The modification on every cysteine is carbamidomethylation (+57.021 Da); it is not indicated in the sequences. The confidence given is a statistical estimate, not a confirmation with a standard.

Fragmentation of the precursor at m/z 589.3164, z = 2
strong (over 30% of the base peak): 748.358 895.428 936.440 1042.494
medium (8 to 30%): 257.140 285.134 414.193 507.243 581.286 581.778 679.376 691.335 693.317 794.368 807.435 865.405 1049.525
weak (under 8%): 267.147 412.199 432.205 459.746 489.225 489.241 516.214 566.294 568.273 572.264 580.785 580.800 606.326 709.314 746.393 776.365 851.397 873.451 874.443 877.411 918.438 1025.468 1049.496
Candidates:
  KIAATWSDTGK, probability 99%
Intensity explained: 28%
Order taken from the database: S7-D8, T9-K11
Fragment matches: 489.225 -> y5-H2O | 507.243 -> y5 | 580.800 -> precursor-NH3 2+ | 693.317 -> y6 | 776.365 -> y7-H2O | 794.368 -> y7 | 865.405 -> y8 | 873.451 -> b8 | 918.438 -> y9-H2O | 936.440 -> y9 | 1049.525 -> y10
Probable second peptide in the scan: HFFGTTENAR (2+, m/z 590.28): 285.134 -> b2 | 432.205 -> b3 | 489.241 -> y4 | 691.335 -> y6 | 748.358 -> y7 | 895.428 -> y8 | 1042.494 -> y9

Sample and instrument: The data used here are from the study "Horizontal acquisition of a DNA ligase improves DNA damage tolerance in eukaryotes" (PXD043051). The sample was obtained from Adineta vaga. Sample details: material: whole animal soluble protein extract. Enzyme: trypsin. Spectra were acquired on timsTOF Pro.